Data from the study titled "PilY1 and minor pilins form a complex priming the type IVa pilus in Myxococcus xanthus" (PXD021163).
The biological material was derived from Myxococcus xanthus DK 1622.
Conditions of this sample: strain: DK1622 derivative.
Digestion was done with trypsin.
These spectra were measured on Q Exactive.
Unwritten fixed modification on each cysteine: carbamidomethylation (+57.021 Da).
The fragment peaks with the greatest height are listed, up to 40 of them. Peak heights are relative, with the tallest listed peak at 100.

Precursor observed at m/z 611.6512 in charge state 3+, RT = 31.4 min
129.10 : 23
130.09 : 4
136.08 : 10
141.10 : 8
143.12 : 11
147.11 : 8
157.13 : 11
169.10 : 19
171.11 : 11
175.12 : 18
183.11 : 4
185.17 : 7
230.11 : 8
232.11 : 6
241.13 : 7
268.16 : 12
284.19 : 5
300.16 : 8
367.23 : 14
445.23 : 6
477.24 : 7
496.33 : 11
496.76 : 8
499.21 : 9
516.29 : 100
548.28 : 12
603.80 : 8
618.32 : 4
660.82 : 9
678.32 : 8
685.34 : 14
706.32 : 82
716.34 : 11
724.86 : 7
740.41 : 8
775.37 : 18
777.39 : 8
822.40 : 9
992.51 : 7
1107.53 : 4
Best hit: GLITQNVDGLHHAAGSSR
Conf.: firm
Alternatives: n/a
Modified residues: none
Intensity explained: 35%
Backbone bonds with an ion: 12 of 17
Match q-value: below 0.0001
Organism: Myxococcus xanthus
Peak identities: 175.12 y1, 775.37 y15^2+, 685.34 y7, 367.23 b4-H2O, 548.28 y6, 143.12 a2, 171.11 b2, 716.34 y14-NH3^2+, 822.40 y8, 660.82 y13^2+, 496.76 y10^2+, 777.39 b16-H2O^2+, 603.80 y12^2+, 477.24 y5, 724.86 y14^2+, 992.51 y10, 445.23 int GLHH, 284.19 b3, 1107.53 y11